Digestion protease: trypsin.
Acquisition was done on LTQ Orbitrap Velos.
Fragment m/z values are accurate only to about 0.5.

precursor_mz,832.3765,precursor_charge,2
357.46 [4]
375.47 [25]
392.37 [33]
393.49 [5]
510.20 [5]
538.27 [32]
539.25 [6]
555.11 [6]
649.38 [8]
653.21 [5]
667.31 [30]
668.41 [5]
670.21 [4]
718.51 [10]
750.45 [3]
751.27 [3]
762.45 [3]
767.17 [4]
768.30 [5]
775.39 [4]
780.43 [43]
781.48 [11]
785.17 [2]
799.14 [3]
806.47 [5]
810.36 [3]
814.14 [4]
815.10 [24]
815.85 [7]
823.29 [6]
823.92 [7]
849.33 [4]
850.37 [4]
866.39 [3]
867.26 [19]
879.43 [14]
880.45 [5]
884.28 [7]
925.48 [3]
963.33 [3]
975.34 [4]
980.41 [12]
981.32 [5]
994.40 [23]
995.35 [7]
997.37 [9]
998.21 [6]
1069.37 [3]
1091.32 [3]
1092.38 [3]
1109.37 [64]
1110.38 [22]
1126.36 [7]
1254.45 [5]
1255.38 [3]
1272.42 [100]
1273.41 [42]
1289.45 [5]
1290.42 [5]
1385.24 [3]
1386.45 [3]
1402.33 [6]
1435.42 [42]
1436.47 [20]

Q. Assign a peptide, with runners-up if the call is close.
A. {"NNYYDDVIEYLDK": "99%"}

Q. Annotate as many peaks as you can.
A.
1272.42,y10
1109.37,y9
780.43,y6
1273.41,y10 iso1
1435.42,y11
392.37,b3
538.27,y4
667.31,y5
375.47,y3
994.40,y8
1110.38,y9 iso1
1436.47,y11 iso1
867.26,b7-NH3
879.43,y7
980.41,b8-NH3
781.48,y6 iso1
718.51,y11^2
997.37,b8
649.38,y5-H2O
995.35,y8 iso1
1126.36,b9
884.28,b7
823.29,precursor-H2O^2
555.11,b4
539.25,y4 iso1
998.21,b8 iso1
668.41,y5 iso1
1289.45,b10
880.45,y7 iso1
981.32,b8-NH3 iso1
1254.45,y10-H2O
1290.42,b10 iso1
393.49,b3 iso1
768.30,b6-NH3
653.21,b5-NH3
767.17,b6-H2O
670.21,b5
775.39,y12^2
762.45,y6-H2O
1092.38,y9-NH3
1255.38,y10-H2O iso1
866.39,b7-H2O
785.17,b6

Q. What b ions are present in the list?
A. b3, b4, b5, b6, b7, b8, b9 and b10.

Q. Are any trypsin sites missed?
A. No, none.

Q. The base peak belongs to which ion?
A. m/z 1272.42, ion y10, the last 10 residues (YDDVIEYLDK), charge 1+.